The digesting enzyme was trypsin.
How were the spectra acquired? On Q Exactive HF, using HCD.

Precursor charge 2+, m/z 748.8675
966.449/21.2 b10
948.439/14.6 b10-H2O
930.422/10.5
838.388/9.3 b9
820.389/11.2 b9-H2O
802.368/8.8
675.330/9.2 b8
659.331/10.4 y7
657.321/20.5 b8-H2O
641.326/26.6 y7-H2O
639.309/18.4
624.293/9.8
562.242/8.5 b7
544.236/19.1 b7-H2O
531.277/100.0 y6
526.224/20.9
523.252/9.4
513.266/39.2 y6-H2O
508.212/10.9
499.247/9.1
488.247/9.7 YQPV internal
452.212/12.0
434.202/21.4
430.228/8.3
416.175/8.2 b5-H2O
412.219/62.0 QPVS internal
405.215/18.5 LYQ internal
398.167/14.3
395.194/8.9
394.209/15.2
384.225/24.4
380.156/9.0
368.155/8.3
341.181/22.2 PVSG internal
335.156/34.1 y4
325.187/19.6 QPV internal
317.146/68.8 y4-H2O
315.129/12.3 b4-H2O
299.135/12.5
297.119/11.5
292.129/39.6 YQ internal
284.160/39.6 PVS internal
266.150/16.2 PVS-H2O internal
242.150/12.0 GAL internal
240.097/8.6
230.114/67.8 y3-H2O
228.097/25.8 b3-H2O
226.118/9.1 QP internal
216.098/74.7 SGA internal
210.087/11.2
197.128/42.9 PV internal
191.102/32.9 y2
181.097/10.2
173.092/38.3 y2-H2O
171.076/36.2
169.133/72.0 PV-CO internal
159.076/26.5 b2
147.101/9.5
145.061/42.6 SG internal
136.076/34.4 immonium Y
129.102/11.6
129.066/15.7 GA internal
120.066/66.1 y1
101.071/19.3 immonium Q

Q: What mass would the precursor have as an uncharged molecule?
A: With 1.00728 as the proton mass, (m/z − 1.00728) × 2 = 1495.720 Da.

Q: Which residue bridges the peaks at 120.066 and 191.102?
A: The peaks are 71.036 apart, matching alanine (A) with residue mass 71.037.

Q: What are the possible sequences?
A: GTSSTGALYQPVSGAT
P(correct): 0.99

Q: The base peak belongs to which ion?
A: m/z 531.277, ion y6, the last 6 residues (PVSGAT), charge 1+.